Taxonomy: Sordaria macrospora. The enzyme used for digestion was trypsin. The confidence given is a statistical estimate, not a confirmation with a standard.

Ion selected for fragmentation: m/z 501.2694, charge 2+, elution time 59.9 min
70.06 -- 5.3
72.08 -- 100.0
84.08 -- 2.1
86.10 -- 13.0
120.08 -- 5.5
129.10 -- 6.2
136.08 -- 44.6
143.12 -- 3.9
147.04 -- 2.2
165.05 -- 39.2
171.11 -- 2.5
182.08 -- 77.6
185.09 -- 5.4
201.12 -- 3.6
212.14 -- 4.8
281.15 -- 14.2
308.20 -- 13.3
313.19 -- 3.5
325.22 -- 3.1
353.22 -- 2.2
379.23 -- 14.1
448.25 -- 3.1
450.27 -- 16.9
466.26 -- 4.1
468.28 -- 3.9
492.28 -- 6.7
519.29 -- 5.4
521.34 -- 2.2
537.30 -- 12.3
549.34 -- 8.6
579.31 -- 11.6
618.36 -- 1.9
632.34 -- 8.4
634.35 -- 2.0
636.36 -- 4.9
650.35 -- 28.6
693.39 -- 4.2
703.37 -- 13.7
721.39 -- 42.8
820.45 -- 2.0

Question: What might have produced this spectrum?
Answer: SPSPPLAAVY 0.99

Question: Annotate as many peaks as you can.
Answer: 182.08 is y1 +Y | 281.15 is y2 +V | 185.09 is b2 +SP | 579.31 is b6 | 650.35 is b7 +A | 721.39 is b8 +A | 820.45 is b9 +V | 632.34 is b7-H2O | 703.37 is b8-H2O | 143.12 is internal-AV-CO | 171.11 is internal-AV | 308.20 is internal-PPL | 353.22 is internal-PLAA | 379.23 is internal-PPLA | 450.27 is internal-PPLAA | 492.28 is internal-PSPPL | 549.34 is internal-PPLAAV | 70.06 is immonium P | 72.08 is immonium V | 86.10 is immonium L/I | 136.08 is immonium Y

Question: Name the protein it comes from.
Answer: Uncharacterized protein (SMACR_06385, A0A8S8ZIQ0), residues 229 to 238.

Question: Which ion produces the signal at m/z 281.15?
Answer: What appears at m/z 281.15 is y2, namely the last 2 residues (VY), charge 1+.

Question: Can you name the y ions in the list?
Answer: y1 and y2.